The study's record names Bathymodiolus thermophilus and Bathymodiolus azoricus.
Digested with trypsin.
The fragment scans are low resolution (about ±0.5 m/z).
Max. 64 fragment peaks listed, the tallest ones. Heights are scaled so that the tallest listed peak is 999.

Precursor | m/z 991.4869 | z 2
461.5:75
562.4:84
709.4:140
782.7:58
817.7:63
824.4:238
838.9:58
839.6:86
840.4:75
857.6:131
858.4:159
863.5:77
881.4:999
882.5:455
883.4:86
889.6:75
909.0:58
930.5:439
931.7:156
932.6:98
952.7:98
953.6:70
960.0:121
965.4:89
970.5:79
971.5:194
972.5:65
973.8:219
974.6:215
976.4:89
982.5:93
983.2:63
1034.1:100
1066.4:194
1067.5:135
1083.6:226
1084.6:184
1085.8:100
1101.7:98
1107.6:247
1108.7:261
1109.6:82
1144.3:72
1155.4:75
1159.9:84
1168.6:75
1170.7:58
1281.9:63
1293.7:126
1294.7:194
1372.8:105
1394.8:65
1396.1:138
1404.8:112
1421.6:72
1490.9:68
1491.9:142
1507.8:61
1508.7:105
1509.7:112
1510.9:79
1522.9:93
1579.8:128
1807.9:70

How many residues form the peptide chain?
Residue count: 19.

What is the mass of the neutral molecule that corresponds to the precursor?
It comes to 1980.959 Da, via (m/z − 1.00728) × 2.

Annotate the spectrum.
562.4: y6
709.4: y7 +M[Oxidation]
824.4: y8 +D
881.4: y9 +G
1107.6: y11 +II
1293.7: y12 +W
1394.8: y13 +T
1508.7: y14 +N
1579.8: y15 +A
1101.7: b10
1807.9: b18
863.5: y9-H2O
976.4: y10-H2O
1490.9: y14-H2O
857.6: b8-H2O
858.4: b8-NH3
970.5: b9-H2O
971.5: b9-NH3
1083.6: b10-H2O
982.5: precursor-H2O^2
882.5: y9 iso1
972.5: b9-NH3 iso1
1509.7: y14 iso1

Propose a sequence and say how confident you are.
1. STTLANTWIIGDM[Oxidation]TGGTAR (prob. 0.99)

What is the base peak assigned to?
What appears at m/z 881.4 is y9, namely the last 9 residues (GDMTGGTAR), charge 1+.

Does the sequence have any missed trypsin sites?
Zero missed sites.